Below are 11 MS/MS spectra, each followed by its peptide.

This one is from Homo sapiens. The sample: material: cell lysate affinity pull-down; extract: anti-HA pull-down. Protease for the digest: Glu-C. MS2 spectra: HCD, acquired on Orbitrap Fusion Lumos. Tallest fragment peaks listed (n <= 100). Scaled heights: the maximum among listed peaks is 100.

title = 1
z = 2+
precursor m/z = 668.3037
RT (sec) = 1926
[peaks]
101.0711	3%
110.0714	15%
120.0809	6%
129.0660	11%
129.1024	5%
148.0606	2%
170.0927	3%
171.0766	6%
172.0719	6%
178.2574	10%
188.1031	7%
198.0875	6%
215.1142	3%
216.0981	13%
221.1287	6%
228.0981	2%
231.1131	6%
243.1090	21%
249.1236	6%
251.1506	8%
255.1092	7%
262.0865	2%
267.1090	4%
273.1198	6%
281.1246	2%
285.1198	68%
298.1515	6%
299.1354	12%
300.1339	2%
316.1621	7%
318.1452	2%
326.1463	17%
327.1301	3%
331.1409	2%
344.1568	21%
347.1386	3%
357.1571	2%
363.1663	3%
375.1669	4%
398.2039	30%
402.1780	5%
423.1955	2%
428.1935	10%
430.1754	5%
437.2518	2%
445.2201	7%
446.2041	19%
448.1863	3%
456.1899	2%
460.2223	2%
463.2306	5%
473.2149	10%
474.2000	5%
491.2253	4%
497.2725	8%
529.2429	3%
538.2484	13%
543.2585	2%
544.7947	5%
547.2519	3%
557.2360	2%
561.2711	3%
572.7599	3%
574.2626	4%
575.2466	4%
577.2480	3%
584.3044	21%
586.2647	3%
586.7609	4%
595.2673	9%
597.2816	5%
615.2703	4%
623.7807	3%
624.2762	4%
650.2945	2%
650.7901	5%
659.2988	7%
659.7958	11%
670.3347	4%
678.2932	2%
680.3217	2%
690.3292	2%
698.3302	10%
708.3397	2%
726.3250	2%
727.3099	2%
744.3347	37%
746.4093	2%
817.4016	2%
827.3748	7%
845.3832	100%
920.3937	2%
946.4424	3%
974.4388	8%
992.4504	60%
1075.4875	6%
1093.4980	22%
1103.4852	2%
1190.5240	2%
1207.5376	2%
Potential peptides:
#1 AGNTFTC(cam)SVLHE (confident)
Explained intensity: 79%
Assignments: 845.3832 y7, 285.1198 y2, 992.4504 y8, 744.3347 y6, 398.2039 y3, 1093.4980 y9, 243.1090 b3, 584.3044 y5, 344.1568 b4, 326.1463 b4-18, 110.0714 immonium H, 216.0981 internal NT, 538.2484 y9-18(2+), 659.7958 precursor-17(2+), 129.0660 b2, 473.2149 b5-18, 595.2673 y10-18(2+), 251.1506 internal LH, 974.4388 y8-18, 497.2725 y4, 255.1092 internal GNT-18, 188.1031 internal NT-28, 659.2988 precursor-18(2+), 827.3748 y7-18, 316.1621 a4, 198.0875 internal NT-18, 273.1198 internal GNT, 221.1287 internal TF-28, 120.0809 immonium F, 172.0719 internal GN, 231.1131 internal TF-18, 1075.4875 y9-18, 249.1236 internal TF, 474.2000 b5-17, 463.2306 a5, 574.2626 b6-18, 586.7609 b11-17(2+) isotope, 491.2253 b5, 267.1090 y2-18, 575.2466 b6-17, 624.2762 y11-17(2+), 448.1863 internal TC(cam)SV, 101.0711 a2, 586.2647 b11-17(2+), 327.1301 b4-17, 215.1142 a3, 623.7807 y11-18(2+), 363.1663 internal NTF, 547.2519 y9(2+), 347.1386 internal C(cam)SV, 726.3250 y6-18, 423.1955 y7(2+), 437.2518 internal SVLH, 920.3937 b9-18, 1190.5240 y10-17, 148.0606 y1, 460.2223 internal C(cam)SVL, 262.0865 internal TC(cam), 1207.5376 y10

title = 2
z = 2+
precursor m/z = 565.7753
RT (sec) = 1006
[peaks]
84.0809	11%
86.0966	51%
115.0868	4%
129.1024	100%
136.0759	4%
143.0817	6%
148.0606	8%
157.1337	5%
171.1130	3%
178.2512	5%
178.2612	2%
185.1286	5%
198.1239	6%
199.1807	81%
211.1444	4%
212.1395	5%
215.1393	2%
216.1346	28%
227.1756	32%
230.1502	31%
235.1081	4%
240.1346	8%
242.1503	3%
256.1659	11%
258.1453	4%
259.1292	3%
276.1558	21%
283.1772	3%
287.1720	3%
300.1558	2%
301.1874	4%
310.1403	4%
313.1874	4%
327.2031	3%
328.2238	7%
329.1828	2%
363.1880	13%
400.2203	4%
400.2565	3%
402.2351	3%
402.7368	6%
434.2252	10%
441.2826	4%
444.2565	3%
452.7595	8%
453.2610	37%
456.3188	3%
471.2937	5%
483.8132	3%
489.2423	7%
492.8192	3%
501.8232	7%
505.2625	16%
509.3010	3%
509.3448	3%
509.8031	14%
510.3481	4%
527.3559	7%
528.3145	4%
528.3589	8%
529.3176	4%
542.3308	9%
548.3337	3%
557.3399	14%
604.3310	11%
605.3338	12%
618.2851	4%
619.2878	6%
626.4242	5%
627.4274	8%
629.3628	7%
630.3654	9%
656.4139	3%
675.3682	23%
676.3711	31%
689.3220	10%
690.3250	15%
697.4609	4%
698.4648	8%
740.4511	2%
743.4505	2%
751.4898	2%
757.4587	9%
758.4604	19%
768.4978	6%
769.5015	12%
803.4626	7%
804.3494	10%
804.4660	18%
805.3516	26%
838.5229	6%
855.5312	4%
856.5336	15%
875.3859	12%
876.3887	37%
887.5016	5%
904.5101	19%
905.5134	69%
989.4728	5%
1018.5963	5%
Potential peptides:
#1 AAIADAEQRGE (probable)
Explained intensity: 11%
Assignments: 86.0966 immonium L/I, 875.3859 y8, 256.1659 b3, 804.3494 y7, 689.3220 y6, 148.0606 y1, 489.2423 y4, 143.0817 b2, 618.2851 y5, 115.0868 a2, 327.2031 b4

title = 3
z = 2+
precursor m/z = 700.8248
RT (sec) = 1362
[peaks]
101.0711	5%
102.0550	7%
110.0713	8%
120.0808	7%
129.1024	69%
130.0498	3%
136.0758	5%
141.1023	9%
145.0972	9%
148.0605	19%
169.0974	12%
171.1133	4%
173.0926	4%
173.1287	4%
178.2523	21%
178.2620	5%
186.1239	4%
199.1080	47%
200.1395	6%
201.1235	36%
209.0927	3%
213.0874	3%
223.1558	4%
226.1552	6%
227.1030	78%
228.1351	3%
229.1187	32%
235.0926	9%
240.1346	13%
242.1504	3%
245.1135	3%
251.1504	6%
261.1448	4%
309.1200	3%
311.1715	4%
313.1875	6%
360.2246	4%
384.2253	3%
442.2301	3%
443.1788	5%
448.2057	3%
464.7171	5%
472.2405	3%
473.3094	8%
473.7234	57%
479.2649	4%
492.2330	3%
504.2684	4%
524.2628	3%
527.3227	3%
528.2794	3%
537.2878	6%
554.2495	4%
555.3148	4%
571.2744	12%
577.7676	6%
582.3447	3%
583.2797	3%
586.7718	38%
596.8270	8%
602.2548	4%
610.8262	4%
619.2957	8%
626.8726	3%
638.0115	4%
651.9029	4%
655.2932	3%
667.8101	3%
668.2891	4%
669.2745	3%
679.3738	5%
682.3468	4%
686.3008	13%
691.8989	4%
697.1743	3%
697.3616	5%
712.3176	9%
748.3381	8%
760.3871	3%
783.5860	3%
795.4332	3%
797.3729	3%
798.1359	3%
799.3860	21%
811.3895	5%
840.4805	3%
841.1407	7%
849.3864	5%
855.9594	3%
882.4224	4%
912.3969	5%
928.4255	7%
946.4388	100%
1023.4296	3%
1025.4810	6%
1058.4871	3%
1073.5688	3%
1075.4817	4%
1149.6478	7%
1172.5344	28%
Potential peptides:
#1 VEPEPTEDKDLE (confident)
Explained intensity: 43%
From protein: Eukaryotic translation initiation factor 2 subunit 2 (EIF2S2, P20042)
Assignments: 946.4388 y8, 473.7234 y8(2+), 586.7718 y10(2+), 201.1235 a2, 229.1187 b2, 1172.5344 y10, 148.0605 y1, 686.3008 internal PTEDKD, 571.2744 internal PTEDK, 748.3381 y6, 619.2957 y5, 102.0550 immonium E, 928.4255 y8-18, 1025.4810 b9, 577.7676 y10-18(2+), 849.3864 y7, 464.7171 y8-18(2+), 443.1788 internal PTED, 261.1448 y2, 1075.4817 y9, 554.2495 internal PEPTE, 504.2684 y4, 472.2405 internal DKDL, 669.2745 internal PEPTED, 130.0498 y1-18

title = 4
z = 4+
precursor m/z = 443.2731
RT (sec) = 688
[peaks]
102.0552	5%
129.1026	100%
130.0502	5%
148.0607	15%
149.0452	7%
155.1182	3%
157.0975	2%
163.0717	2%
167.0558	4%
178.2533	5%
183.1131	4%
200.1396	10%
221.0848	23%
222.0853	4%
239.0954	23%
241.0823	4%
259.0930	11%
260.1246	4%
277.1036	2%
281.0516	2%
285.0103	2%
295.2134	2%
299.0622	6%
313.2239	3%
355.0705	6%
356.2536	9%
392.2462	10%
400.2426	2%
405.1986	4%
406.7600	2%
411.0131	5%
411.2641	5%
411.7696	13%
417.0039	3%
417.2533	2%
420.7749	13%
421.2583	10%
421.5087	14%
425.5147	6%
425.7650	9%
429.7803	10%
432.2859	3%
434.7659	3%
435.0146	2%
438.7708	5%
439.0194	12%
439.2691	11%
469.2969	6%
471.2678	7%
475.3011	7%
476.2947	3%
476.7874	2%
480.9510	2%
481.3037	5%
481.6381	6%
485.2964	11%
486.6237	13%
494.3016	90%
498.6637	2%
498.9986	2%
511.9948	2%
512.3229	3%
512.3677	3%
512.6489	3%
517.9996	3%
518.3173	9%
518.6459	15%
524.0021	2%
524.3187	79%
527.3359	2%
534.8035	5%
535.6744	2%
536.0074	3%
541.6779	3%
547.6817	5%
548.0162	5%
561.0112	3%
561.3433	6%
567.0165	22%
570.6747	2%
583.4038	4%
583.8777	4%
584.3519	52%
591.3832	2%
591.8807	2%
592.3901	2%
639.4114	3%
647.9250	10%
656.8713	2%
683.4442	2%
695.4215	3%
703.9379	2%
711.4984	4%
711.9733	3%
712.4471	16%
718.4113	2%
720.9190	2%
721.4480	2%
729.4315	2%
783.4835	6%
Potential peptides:
#1 AKIKARDLRGKKKEE (confident)
Explained intensity: 42%
From protein: Large ribosomal subunit protein uL29 (RPL35, P42766)
Assignments: 494.3016 y8(2+), 524.3187 y13(3+), 567.0165 y14(3+), 148.0607 y1, 486.6237 y12(3+), 439.0194 precursor-17(4+), 259.0930 y2-18, 439.2691 precursor-17(4+) isotope, 485.2964 y8-18(2+), 392.2462 b7(2+), 200.1396 b2, 425.7650 y14(4+) isotope, 471.2678 internal KARD, 783.4835 b7, 425.5147 y14(4+), 438.7708 precursor-18(4+), 130.0502 y1-18, 102.0552 immonium E, 183.1131 b2-17, 405.1986 y3, 541.6779 b14(3+), 313.2239 b3, 729.4315 y12(2+), 656.8713 y11-17(2+), 720.9190 y12-17(2+), 683.4442 b12(2+), 498.9986 b13(3+) isotope, 498.6637 b13(3+), 277.1036 y2, 718.4113 y6, 295.2134 b3-18

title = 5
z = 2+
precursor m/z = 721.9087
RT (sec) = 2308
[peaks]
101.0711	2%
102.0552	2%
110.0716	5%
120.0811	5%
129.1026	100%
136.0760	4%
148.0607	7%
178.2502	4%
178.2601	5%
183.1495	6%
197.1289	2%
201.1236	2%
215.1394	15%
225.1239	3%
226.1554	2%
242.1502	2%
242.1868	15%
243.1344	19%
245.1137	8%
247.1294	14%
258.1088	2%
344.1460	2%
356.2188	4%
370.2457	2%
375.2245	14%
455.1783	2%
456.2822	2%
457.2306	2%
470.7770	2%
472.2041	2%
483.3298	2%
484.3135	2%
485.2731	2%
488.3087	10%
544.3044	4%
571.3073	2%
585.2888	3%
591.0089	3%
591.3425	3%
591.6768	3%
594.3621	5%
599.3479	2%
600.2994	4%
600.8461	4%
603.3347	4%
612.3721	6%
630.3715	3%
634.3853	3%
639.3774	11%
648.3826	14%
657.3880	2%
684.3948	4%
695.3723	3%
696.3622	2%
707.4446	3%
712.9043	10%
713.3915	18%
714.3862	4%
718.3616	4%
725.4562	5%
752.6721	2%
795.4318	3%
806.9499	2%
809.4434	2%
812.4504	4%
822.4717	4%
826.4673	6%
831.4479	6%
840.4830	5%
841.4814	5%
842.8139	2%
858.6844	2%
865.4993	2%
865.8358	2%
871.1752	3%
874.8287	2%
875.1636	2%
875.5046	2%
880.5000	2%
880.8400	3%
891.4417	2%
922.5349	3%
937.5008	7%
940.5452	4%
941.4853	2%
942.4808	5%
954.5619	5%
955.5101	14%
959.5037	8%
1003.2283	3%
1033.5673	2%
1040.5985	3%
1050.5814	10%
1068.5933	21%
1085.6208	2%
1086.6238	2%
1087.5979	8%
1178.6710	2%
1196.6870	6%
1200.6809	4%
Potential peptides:
#1 ELLKQLDDLKVE (confident)
Explained intensity: 56%
From protein: Large ribosomal subunit protein uL29 (RPL35, P42766)
Assignments: 1068.5933 b9, 243.1344 b2, 713.3915 precursor-17(2+), 242.1868 internal LK, 215.1394 a2, 955.5101 b8, 247.1294 y2, 648.3826 b11(2+), 375.2245 y3, 639.3774 b11-18(2+), 1050.5814 b9-18, 712.9043 precursor-18(2+), 488.3087 y4, 1087.5979 y9, 959.5037 y8, 148.0607 y1, 937.5008 b8-18, 1196.6870 b10, 831.4479 y7, 612.3721 b5, 841.4814 b7 isotope, 594.3621 b5-18, 840.4830 b7, 725.4562 b6, 942.4808 y8-17, 600.8461 y10(2+), 356.2188 b3, 544.3044 y9(2+), 1200.6809 y10, 718.3616 y6, 822.4717 b7-18, 603.3347 y5, 225.1239 b2-18, 707.4446 b6-18, 1040.5985 a9, 484.3135 b4, 1178.6710 b10-18, 472.2041 internal QLDD, 457.2306 internal LDDL, 485.2731 internal KQLD, 657.3880 y11(2+), 344.1460 internal LDD, 370.2457 internal LKQ, 242.1502 internal QL, 483.3298 internal LLKQ, 101.0711 immonium Q, 456.2822 internal DLKV, 102.0552 a1

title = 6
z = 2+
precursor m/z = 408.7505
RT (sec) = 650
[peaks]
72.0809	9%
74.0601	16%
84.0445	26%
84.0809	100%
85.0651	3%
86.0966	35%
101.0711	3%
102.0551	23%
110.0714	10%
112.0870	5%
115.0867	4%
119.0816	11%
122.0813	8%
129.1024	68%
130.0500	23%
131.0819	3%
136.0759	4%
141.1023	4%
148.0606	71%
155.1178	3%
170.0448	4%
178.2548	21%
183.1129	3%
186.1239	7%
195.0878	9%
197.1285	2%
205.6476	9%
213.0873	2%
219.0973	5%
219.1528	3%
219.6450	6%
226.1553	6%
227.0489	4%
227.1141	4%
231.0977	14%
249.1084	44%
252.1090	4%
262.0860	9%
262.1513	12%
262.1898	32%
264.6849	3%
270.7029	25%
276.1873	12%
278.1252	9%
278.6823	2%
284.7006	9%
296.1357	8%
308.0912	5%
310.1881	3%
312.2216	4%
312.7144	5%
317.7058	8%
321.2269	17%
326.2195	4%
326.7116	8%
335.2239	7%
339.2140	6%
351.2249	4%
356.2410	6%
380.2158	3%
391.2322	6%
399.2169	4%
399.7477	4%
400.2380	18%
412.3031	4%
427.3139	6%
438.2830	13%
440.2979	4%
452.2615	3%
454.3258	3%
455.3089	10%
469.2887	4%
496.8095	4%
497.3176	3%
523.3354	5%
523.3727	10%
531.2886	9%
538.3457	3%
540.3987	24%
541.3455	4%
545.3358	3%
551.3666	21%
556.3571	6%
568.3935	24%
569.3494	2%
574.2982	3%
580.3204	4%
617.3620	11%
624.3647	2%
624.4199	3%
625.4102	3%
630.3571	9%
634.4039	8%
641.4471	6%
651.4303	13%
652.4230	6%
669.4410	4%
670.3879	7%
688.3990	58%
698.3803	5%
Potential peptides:
#1 KARVITE (confident)
Explained intensity: 59%
From protein: Large ribosomal subunit protein eL13 (RPL13, P26373)
Assignments: 84.0809 immonium K-17, 148.0606 y1, 688.3990 y6, 249.1084 y2, 86.0966 immonium L/I, 84.0445 immonium E-18, 568.3935 b5, 540.3987 a5, 130.0500 y1-18, 102.0551 immonium E, 551.3666 b5-17, 400.2380 precursor-17(2+), 74.0601 immonium T, 231.0977 y2-18, 651.4303 b6-18, 438.2830 b4-17, 276.1873 b5-17(2+), 617.3620 y5, 455.3089 b4, 284.7006 b5(2+), 72.0809 immonium V, 326.7116 b6-17(2+), 670.3879 y6-18, 335.2239 b6(2+), 356.2410 b3, 339.2140 b3-17, 219.6450 b4-17(2+), 427.3139 a4, 641.4471 a6, 112.0870 immonium R-17, 669.4410 b6, 326.2195 b6-18(2+), 440.2979 internal ARVI, 399.7477 precursor-18(2+), 183.1129 b2-17, 219.1528 b4-18(2+)

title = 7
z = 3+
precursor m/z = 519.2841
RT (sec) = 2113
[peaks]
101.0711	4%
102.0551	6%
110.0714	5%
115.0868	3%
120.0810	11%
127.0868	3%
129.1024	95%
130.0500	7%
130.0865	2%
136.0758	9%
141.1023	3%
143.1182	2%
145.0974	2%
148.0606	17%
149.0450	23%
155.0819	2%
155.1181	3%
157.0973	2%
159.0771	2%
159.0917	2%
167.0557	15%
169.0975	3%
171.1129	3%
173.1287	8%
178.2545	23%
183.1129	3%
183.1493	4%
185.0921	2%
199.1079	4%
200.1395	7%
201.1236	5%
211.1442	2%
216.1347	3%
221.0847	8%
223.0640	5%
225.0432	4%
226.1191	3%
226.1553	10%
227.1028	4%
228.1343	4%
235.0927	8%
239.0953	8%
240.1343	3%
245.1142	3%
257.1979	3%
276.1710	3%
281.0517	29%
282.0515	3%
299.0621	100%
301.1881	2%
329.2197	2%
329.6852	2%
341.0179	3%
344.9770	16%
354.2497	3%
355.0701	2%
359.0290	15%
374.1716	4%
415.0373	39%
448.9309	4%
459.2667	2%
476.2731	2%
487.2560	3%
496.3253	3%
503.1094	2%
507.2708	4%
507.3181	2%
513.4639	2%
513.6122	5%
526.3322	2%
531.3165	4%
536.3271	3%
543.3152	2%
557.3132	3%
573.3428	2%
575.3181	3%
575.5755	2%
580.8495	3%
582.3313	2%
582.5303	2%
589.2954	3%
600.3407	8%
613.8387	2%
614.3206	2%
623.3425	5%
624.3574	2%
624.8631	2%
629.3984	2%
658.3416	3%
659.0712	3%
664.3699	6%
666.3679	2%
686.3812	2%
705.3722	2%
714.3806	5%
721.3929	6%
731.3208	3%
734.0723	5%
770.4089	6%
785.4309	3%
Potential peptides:
#1 KSIVDDKFFKLSE (probable)
Explained intensity: 14%
From protein: U3 small nucleolar ribonucleoprotein protein MPP10 (MPHOSPH10, O00566)
Assignments: 148.0606 y1, 120.0810 immonium F, 235.0927 y2, 130.0500 y1-18, 102.0551 immonium E, 770.4089 y6, 714.3806 y12(2+), 513.6122 precursor-17(3+), 623.3425 y5, 199.1079 b2-17, 507.2708 y8(2+), 216.1347 b2, 658.3416 b6, 543.3152 b5, 476.2731 y4, 614.3206 y10(2+), 705.3722 y12-18(2+), 329.2197 b3

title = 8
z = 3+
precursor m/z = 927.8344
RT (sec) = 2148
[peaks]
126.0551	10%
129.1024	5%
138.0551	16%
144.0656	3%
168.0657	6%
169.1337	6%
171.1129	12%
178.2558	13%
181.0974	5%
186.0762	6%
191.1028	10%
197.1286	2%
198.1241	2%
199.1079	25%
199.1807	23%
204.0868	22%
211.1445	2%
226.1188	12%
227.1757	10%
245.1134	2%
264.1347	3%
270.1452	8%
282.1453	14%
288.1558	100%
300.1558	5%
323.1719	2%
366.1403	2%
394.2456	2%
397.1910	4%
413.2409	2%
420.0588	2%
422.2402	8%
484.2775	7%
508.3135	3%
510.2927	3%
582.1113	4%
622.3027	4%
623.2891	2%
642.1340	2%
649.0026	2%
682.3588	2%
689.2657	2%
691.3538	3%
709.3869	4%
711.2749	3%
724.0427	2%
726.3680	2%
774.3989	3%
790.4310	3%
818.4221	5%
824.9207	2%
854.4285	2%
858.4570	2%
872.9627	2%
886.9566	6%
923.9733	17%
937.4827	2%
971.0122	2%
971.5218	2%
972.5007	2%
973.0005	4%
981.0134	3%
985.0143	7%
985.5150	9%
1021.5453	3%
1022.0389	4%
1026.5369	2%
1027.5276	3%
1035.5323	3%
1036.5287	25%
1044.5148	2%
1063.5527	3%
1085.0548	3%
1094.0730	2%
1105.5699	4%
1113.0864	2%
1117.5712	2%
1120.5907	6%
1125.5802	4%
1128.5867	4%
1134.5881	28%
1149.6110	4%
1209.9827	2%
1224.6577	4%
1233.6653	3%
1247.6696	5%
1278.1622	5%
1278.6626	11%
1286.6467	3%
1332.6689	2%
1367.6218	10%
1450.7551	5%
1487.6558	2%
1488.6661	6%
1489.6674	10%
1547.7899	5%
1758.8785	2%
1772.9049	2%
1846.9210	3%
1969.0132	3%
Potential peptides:
#1 ILPTTPISEQKGGKPEPPAMPQPVPTA (probable)
Explained intensity: 38%
From protein: Small ribosomal subunit protein uS3 (RPS3, P23396)
Assignments: 288.1558 y3, 199.1807 a2, 282.1453 internal PTT-18, 1278.6626 y25(2+) isotope, 191.1028 y2, 227.1757 b2, 422.2402 internal PQPV, 270.1452 y3-18, 484.2775 y5, 300.1558 internal PTT, 1278.1622 y25(2+), 1247.6696 b24(2+), 1105.5699 y11, 622.3027 internal PPAMPQ, 709.3869 y7, 1149.6110 b22(2+), 1128.5867 y22(2+), 397.1910 internal PPAM, 508.3135 b5-18, 510.2927 internal PTTPI, 323.1719 internal PQP, 623.2891 internal PEPPAM, 413.2409 internal LPTT

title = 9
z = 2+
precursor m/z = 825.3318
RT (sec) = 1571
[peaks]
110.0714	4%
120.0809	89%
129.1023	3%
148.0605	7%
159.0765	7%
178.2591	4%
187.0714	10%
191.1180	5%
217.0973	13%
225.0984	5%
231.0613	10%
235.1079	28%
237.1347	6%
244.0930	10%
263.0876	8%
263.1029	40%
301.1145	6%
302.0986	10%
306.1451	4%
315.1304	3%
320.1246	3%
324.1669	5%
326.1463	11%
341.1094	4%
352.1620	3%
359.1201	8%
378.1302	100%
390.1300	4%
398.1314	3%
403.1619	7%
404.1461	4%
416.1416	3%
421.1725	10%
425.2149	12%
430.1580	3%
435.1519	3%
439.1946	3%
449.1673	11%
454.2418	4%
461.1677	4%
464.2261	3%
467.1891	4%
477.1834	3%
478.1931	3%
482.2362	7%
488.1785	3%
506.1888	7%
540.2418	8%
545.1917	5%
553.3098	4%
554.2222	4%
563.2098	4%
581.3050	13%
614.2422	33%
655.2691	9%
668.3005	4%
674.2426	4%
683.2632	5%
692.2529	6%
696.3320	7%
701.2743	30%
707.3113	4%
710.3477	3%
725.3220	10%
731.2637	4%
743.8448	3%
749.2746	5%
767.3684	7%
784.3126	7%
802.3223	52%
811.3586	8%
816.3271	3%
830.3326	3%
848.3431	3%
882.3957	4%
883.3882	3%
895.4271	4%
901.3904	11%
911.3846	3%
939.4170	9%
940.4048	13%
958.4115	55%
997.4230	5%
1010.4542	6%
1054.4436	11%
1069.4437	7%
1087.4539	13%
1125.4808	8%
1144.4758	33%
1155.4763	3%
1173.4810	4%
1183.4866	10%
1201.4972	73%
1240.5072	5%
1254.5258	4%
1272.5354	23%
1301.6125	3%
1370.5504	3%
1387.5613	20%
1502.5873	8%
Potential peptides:
#1 FDDAGGEGVTSHVDDE (confident)
Explained intensity: 74%
From protein: U3 small nucleolar ribonucleoprotein protein IMP4 (IMP4, Q96G21)
Assignments: 378.1302 b3, 120.0809 immonium F, 1201.4972 y12, 958.4115 y9, 802.3223 y7, 263.1029 b2, 1144.4758 y11, 614.2422 y5, 701.2743 y6, 235.1079 a2, 1087.4539 y10, 940.4048 y9-18, 425.2149 internal VTSH, 449.1673 b4, 326.1463 internal TSH, 901.3904 y8, 302.0986 internal DDA, 1183.4866 y12-18, 421.1725 a4, 231.0613 internal DD, 244.0930 internal DAG, 187.0714 internal DA, 359.1201 internal DDAG, 263.0876 y2, 506.1888 b5, 1069.4437 y10-18, 148.0605 y1, 784.3126 y7-18, 159.0765 internal DA-28, 237.1347 internal HV, 301.1145 internal DAGG, 692.2529 b7, 324.1669 internal SHV, 749.2746 b8, 225.0984 internal SH, 683.2632 y6-18, 1173.4810 b12, 563.2098 b6, 110.0714 immonium H, 674.2426 b7-18, 467.1891 internal HVDD, 731.2637 b8-18, 816.3271 precursor-18(2+), 488.1785 b5-18, 439.1946 internal SHVD, 830.3326 b9-18, 352.1620 internal HVD, 1155.4763 b12-18, 477.1834 y4, 883.3882 y8-18, 315.1304 internal AGGE, 848.3431 b9, 478.1931 a5

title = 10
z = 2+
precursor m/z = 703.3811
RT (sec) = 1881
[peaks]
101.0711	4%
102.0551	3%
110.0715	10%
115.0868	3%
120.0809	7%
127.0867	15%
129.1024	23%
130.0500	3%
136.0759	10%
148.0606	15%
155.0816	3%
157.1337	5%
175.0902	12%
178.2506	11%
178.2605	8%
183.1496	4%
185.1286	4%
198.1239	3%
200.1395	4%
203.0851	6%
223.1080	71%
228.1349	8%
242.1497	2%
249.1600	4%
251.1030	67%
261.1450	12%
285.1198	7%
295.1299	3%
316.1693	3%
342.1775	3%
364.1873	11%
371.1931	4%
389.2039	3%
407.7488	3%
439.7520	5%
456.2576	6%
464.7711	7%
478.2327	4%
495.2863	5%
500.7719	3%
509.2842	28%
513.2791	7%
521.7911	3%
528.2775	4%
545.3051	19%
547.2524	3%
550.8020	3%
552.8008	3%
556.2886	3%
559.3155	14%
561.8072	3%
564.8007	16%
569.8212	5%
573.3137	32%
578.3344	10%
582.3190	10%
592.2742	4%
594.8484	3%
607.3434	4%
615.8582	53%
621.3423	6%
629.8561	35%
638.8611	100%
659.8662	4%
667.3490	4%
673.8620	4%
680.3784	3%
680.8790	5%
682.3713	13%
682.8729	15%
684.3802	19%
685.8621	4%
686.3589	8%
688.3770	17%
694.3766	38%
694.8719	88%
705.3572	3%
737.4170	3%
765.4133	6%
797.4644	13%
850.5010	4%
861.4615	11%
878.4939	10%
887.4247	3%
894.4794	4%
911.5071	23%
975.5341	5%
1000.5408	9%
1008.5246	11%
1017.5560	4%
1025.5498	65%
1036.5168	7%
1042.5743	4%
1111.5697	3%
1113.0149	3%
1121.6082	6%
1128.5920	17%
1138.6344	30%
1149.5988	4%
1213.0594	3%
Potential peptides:
#1 SYINNLRRQLE (confident)
Explained intensity: 60%
From protein: Keratin, type II cytoskeletal 8 (KRT8, P05787)
Assignments: 694.8719 precursor-17(2+), 223.1080 a2, 251.1030 b2, 1025.5498 y8-17, 694.3766 precursor-18(2+), 629.8561 b10(2+), 573.3137 b9(2+), 1138.6344 y9-17, 509.2842 b8(2+), 911.5071 y7-17, 545.3051 y4, 684.3802 y5-17, 1128.5920 b9-17, 564.8007 b9-17(2+), 148.0606 y1, 797.4644 y6-17, 261.1450 y2, 364.1873 b3, 861.4615 b7, 136.0759 immonium Y, 578.3344 y9(2+), 1000.5408 b8-17, 228.1349 internal IN, 464.7711 y7(2+), 513.2791 y8-17(2+), 621.3423 b10-17(2+), 456.2576 y7-17(2+), 569.8212 y9-17(2+), 101.0711 immonium Q, 1042.5743 y8, 592.2742 b5, 200.1395 internal IN-28, 528.2775 y4-17, 478.2327 b4, 1017.5560 b8, 371.1931 y3-18, 659.8662 y10(2+), 705.3572 b6, 521.7911 y8(2+), 407.7488 y6(2+), 102.0551 immonium E, 500.7719 b8-17(2+), 130.0500 y1-18, 342.1775 internal INN, 389.2039 y3, 242.1497 internal QL

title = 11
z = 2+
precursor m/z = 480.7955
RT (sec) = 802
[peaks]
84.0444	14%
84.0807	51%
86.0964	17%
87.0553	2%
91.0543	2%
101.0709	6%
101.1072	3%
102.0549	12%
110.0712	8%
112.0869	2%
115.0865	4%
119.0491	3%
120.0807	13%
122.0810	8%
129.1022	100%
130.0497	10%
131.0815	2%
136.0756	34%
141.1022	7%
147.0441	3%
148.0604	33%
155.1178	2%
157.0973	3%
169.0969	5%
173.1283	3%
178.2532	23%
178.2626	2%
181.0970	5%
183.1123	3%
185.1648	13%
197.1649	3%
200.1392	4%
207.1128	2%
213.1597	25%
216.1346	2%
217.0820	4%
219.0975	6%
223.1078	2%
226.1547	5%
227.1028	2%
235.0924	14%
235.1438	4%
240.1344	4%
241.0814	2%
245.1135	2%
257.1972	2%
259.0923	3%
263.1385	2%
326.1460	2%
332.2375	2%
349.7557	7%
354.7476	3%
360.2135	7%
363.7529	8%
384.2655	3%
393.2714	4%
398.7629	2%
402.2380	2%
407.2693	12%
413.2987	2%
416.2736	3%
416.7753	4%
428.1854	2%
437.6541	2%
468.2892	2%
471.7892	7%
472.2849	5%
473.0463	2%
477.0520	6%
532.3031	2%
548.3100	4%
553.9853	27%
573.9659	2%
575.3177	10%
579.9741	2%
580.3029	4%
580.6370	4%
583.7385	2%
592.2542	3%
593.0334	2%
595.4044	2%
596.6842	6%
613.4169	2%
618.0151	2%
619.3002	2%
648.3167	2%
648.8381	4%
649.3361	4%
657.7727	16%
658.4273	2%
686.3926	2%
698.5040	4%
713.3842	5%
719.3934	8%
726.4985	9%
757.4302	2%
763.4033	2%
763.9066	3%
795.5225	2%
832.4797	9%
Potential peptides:
#1 KRKLSLSE (probable)
Explained intensity: 30%
From protein: Cytokine-like nuclear factor N-PAC (GLYR1, Q49A26)
Assignments: 84.0807 immonium K-17, 148.0604 y1, 86.0964 immonium L/I, 84.0444 immonium E-18, 235.0924 y2, 102.0549 immonium E, 407.2693 b7(2+), 130.0497 y1-18, 726.4985 b6, 363.7529 b6(2+), 471.7892 precursor-18(2+), 472.2849 precursor-17(2+), 698.5040 a6, 217.0820 y2-18, 354.7476 b6-18(2+), 101.1072 a1, 595.4044 b5-18, 613.4169 b5, 413.2987 b3, 112.0869 immonium R-17, 795.5225 b7-18